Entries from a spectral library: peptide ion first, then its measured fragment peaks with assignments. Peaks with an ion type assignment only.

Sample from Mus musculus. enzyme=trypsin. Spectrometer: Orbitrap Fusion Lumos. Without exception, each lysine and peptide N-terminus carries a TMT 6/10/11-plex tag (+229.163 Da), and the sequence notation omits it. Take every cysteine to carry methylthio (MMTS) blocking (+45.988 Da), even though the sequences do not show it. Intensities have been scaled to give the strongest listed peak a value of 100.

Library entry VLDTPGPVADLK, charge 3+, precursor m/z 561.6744
155.081	7	internal PG
169.133	28	internal PV-CO
197.128	7	internal PV
199.108	3	internal TP
230.170	21	tag ion
252.134	3	internal PGP
301.244	4	a1
329.239	13	b1
351.203	3	internal PGPV
376.276	54	y1
383.192	7	internal PVAD
436.276	6	y6(2+)
442.323	8	b2
489.360	50	y2
513.313	4	y8(2+)
537.266	4	internal PGPVAD
557.349	45	b3
586.375	3	y3-H2O
604.386	52	y3
630.402	4	a4
640.387	12	b4-H2O
658.397	63	b4
675.423	74	y4
774.492	14	y5
784.476	7	a6
794.461	8	b6-H2O
812.471	100	b6
871.544	6	y6
928.566	10	y7
1008.589	3	b8
1194.654	4	b10
Conf.: 0.99

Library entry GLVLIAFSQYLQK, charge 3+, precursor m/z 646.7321
101.071	9	imm. Q
120.081	67	imm. F
136.075	23	imm. Y
207.112	4	internal FS-CO
216.097	15	internal SQ
217.096	4	internal FS-H2O
230.170	59	tag ion
235.107	7	internal FS
288.134	8	internal AFS-H2O
306.144	6	internal AFS
363.166	4	internal FSQ
372.280	4	a2
376.275	96	y1
400.276	10	b2
419.226	6	internal IAFS
471.347	7	a3
486.322	6	y2-H2O
487.307	16	y2-NH3
499.343	38	b3
504.334	78	y2
612.428	100	b4
617.418	53	y3
725.512	66	b5
780.481	40	y4
796.549	77	b6
908.538	8	y5
943.617	13	b7
978.541	4	y6-NH3
995.570	7	y6
1012.637	6	b8-H2O
1013.639	6	b8-H2O 13C
1030.648	6	b8
1158.707	6	b9
Conf.: 0.99

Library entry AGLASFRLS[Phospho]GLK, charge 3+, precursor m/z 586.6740
120.081	1	imm. F
230.170	4	tag ion
376.275	3	y1
466.779	5	b7(2+)
471.313	1	b3
542.349	2	b4
546.381	4	y3
554.015	100	prec-H3PO4(3+)
557.832	6	b9-H3PO4(2+)
580.670	1	prec-H2O(3+)
615.402	2	y4-H3PO4
629.382	2	b5
680.419	2	y11-H3PO4(2+)
728.486	2	y5-H3PO4
915.524	1	b7-NH3
Conf.: 0.99

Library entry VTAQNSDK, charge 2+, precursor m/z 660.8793
230.170	100	tag ion
301.244	35	a1
329.239	45	b1
376.275	66	y1
430.286	23	b2
446.244	5	y6(2+)
473.328	5	a3
491.302	8	y2
501.323	17	b3
578.335	14	y3
601.388	4	a4
629.382	16	b4
651.872	18	prec-H2O(2+)
652.366	33	prec-NH3(2+)
675.351	4	y4-NH3
692.377	20	y4
743.425	12	b5
803.410	7	y5-NH3
820.435	16	y5
891.472	19	y6
928.457	4	b7-NH3
945.483	42	b7
992.520	62	y7
Conf.: 0.99

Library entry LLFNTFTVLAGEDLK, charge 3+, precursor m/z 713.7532
120.080	46	imm. F
157.133	3	internal LA-CO
173.128	4	internal TV-CO
185.128	3	internal LA
187.071	5	internal GE
201.123	5	internal TV
213.159	4	internal VL
221.128	3	internal TF-CO
230.170	26	tag ion
231.112	12	internal TF-H2O
242.150	3	internal LAG
245.077	3	internal ED
249.123	4	internal TF
302.098	6	internal GED
315.259	3	a1
343.254	9	b1
373.135	4	internal AGED
376.275	64	y1
456.338	26	b2
461.278	3	internal FTVL
489.359	65	y2
603.406	27	b3
604.386	34	y3
715.419	3	y4-H2O
717.449	50	b4
733.429	20	y4
772.440	5	y5-H2O
790.450	100	y5
790.499	6	a5
800.486	19	b5-H2O
818.496	62	b5
843.476	4	y6-H2O
861.487	57	y6
937.567	3	a6
938.574	3	a6 13C
947.556	3	b6-H2O
965.564	18	b6
974.570	19	y7
1048.601	67	b7-H2O
1066.612	35	b7
1073.639	5	y8
1147.670	9	b8-H2O
1165.680	16	b8
1174.684	4	y9
Conf.: 0.99